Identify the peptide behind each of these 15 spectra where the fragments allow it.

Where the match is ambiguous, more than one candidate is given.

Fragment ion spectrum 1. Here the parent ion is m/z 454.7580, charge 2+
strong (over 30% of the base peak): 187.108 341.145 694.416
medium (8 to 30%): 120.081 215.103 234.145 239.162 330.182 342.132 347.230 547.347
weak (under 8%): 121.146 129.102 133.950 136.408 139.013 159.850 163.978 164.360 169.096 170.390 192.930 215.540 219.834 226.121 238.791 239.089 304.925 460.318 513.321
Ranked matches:
1) DVFSLLSK [90%]
Mods: none
Intensity explained: 61%
Cleavages seen: 5 of 7
Explained peaks: 234.145 y2; 347.230 y3; 460.318 y4; 547.347 y5; 694.416 y6; 215.103 b2; 129.102 y1-H2O; 187.108 a2; 120.081 immonium F

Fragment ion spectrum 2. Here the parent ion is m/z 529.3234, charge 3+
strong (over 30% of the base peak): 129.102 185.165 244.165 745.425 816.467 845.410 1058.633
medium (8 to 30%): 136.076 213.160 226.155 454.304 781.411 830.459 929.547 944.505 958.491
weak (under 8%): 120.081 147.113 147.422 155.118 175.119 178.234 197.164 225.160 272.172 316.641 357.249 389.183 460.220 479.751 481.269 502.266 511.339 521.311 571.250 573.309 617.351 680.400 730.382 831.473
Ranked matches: unknown

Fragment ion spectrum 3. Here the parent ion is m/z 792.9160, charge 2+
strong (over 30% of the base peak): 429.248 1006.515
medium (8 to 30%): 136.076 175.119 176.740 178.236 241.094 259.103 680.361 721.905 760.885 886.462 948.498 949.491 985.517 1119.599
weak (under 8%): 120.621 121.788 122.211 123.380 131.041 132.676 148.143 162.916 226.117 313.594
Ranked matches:
1) NGSLDIVTNELPQGK [90%]
Mods: none
Intensity explained: 31%
Cleavages seen: 4 of 14
Explained peaks: 429.248 y4; 886.462 y8; 985.517 y9; 259.103 b3; 241.094 b3-H2O

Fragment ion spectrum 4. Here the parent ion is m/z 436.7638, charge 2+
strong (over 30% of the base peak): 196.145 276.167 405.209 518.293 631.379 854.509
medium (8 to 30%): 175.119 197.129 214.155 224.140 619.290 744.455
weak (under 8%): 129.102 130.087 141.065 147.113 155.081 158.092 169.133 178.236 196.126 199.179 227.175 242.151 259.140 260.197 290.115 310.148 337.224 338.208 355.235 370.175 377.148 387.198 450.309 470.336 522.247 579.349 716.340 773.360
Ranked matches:
1) QLLLETR [98%]
Mods: none
Intensity explained: 71%
Cleavages seen: 6 of 6
Explained peaks: 175.119 y1; 276.167 y2; 405.209 y3; 518.293 y4; 631.379 y5; 744.455 y6; 242.151 b2; 355.235 b3; 158.092 y1-NH3; 259.140 y2-NH3; 387.198 y3-H2O; 224.140 b2-H2O; 337.224 b3-H2O; 338.208 b3-NH3; 450.309 b4-H2O; 579.349 b5-H2O; 214.155 a2; 199.179 internal-LL-CO; 227.175 internal-LL

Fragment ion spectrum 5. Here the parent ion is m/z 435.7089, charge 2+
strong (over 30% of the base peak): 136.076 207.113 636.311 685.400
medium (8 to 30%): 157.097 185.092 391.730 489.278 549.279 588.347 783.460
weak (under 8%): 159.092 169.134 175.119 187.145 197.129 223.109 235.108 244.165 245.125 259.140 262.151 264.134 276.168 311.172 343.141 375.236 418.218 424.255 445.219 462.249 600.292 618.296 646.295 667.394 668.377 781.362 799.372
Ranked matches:
1) AYSSWTR [98%]
Mods: none
Intensity explained: 47%
Cleavages seen: 6 of 6
Explained peaks: 175.119 y1; 276.168 y2; 462.249 y3; 549.279 y4; 636.311 y5; 799.372 y6; 235.108 b2; 259.140 y2-NH3; 445.219 y3-NH3; 618.296 y5-H2O; 781.362 y6-H2O; 207.113 a2; 136.076 immonium Y; 159.092 immonium W

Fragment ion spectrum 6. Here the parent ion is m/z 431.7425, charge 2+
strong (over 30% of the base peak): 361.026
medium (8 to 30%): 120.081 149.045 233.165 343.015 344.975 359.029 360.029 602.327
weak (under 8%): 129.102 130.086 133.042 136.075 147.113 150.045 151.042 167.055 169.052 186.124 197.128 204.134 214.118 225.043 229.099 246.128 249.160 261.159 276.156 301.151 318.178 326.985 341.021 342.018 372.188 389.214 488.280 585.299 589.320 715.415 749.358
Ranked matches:
1) FINVANGK [99%]
Mods: none
Intensity explained: 35%
Cleavages seen: 7 of 7
Explained peaks: 147.113 y1; 204.134 y2; 318.178 y3; 389.214 y4; 488.280 y5; 602.327 y6; 715.415 y7; 261.159 b2; 129.102 y1-H2O; 130.086 y1-NH3; 186.124 y2-H2O; 301.151 y3-NH3; 372.188 y4-NH3; 585.299 y6-NH3; 233.165 a2; 120.081 immonium F

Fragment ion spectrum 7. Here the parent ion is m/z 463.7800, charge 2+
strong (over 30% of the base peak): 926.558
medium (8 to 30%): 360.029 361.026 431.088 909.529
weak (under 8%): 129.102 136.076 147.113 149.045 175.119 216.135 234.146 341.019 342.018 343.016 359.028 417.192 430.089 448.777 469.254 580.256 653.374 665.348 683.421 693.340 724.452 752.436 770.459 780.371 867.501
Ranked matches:
1) RSPQLAVR [90%]
Mods: none
Intensity explained: 53%
Cleavages seen: 5 of 7
Explained peaks: 175.119 y1; 683.421 y6; 770.459 y7; 469.254 b4; 653.374 b6; 752.436 b7; 724.452 a7; 926.558 parent

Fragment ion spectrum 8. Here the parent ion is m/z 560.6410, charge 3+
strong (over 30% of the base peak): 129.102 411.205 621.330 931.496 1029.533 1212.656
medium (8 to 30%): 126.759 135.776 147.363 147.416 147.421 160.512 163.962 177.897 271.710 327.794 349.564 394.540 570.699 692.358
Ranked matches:
1) KLIDFWQKTTNTGK [60%]
Explained peaks: 621.330 y6; 931.496 b7; 129.102 y1-H2O

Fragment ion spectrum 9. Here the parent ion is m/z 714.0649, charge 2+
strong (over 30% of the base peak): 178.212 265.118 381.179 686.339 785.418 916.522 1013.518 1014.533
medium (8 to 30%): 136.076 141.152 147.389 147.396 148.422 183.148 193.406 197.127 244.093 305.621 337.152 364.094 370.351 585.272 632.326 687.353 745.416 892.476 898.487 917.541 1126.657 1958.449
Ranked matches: no confident match

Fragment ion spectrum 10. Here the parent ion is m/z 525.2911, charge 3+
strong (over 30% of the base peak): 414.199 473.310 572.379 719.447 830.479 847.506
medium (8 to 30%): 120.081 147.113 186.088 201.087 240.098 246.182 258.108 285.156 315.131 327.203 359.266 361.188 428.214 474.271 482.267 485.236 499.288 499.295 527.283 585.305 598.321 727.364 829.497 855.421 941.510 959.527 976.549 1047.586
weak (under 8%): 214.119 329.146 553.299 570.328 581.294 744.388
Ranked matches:
1) VGQEIAEQFVNLVK [90%]
Mods: none
Intensity explained: 88%
Cleavages seen: 11 of 13
Explained peaks: 147.113 y1; 246.182 y2; 359.266 y3; 473.310 y4; 572.379 y5; 719.447 y6; 847.506 y7; 976.549 y8; 1047.586 y9; 285.156 b3; 414.199 b4; 527.283 b5; 598.321 b6; 727.364 b7; 855.421 b8; 830.479 y7-NH3; 959.527 y8-NH3; 581.294 b6-NH3; 499.288 a5; 570.328 a6; 186.088 internal-GQ; 201.087 internal-AE; 214.119 internal-VN; 240.098 internal-QE-H2O; 258.108 internal-QE; 315.131 internal-GQE; 327.203 internal-VNL; 329.146 internal-AEQ; 361.188 internal-FVN; 428.214 internal-GQEI; 474.271 internal-FVNL; 120.081 immonium F

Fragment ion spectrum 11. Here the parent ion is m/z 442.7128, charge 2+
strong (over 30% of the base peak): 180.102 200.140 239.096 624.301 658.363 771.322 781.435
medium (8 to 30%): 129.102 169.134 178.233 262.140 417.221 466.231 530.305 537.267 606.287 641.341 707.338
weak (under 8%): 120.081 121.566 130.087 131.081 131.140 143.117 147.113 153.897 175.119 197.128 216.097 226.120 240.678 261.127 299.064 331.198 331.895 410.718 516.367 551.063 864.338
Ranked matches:
1) LM(ox)SAGFDK [98%]
Mods: oxidation on M2
Intensity explained: 34%
Cleavages seen: 5 of 7
Explained peaks: 147.113 y1; 262.140 y2; 466.231 y4; 537.267 y5; 624.301 y6; 261.127 b2; 129.102 y1-H2O; 130.087 y1-NH3; 606.287 y6-H2O; 707.338 y7-CH4SO; 197.128 b2-CH4SO; 216.097 internal-SAG; 120.081 immonium F

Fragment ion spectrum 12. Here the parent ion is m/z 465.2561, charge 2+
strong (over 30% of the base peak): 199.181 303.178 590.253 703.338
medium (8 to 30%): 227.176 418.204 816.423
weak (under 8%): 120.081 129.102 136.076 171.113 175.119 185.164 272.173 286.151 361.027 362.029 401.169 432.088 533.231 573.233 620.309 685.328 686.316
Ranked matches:
1) ILIGDDQR [99%]
Mods: none
Intensity explained: 96%
Cleavages seen: 7 of 7
Explained peaks: 175.119 y1; 303.178 y2; 418.204 y3; 533.231 y4; 590.253 y5; 703.338 y6; 816.423 y7; 227.176 b2; 286.151 y2-NH3; 573.233 y5-NH3; 685.328 y6-H2O; 686.316 y6-NH3; 199.181 a2; 171.113 internal-IG; 401.169 internal-IGDD

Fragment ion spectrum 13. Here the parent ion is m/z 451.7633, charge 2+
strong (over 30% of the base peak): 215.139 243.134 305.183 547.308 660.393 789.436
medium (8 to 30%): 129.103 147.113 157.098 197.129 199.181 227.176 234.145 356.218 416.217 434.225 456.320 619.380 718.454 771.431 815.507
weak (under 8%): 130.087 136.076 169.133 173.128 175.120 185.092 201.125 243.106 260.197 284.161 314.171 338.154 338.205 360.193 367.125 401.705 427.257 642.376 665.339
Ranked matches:
1) LELLEASK [99%]
Mods: none
Intensity explained: 79%
Cleavages seen: 7 of 7
Explained peaks: 147.113 y1; 234.145 y2; 305.183 y3; 434.225 y4; 547.308 y5; 660.393 y6; 789.436 y7; 243.134 b2; 356.218 b3; 129.103 y1-H2O; 130.087 y1-NH3; 416.217 y4-H2O; 771.431 y7-H2O; 338.205 b3-H2O; 215.139 a2; 199.181 internal-LL-CO; 227.176 internal-LL; 314.171 internal-LEA; 427.257 internal-LLEA

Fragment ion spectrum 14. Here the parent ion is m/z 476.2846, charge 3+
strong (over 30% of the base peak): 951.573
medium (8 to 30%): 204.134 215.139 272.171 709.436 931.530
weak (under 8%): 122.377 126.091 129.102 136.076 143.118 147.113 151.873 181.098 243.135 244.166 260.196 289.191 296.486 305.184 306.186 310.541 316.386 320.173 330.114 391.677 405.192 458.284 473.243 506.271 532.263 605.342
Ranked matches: unknown

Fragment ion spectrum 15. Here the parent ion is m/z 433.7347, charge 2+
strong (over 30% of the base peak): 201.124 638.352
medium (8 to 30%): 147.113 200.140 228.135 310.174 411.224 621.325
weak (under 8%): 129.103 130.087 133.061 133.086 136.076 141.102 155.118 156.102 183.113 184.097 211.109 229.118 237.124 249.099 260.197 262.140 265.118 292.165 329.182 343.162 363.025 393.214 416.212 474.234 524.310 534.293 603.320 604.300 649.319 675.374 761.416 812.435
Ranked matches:
1) DINITYK [85%]
Mods: none
Intensity explained: 86%
Cleavages seen: 5 of 6
Explained peaks: 147.113 y1; 310.174 y2; 411.224 y3; 524.310 y4; 638.352 y5; 229.118 b2; 343.162 b3; 129.103 y1-H2O; 130.087 y1-NH3; 292.165 y2-H2O; 393.214 y3-H2O; 621.325 y5-NH3; 211.109 b2-H2O; 201.124 a2; 200.140 internal-IN-CO; 228.135 internal-IN; 237.124 internal-TY-CO; 265.118 internal-TY; 329.182 internal-NIT; 136.076 immonium Y

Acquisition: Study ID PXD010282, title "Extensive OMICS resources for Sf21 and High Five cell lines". The study covers Spodoptera frugiperda and Trichoplusia ni. Protease: trypsin. Fragments with a clear isotope pattern were recalculated as singly charged ions.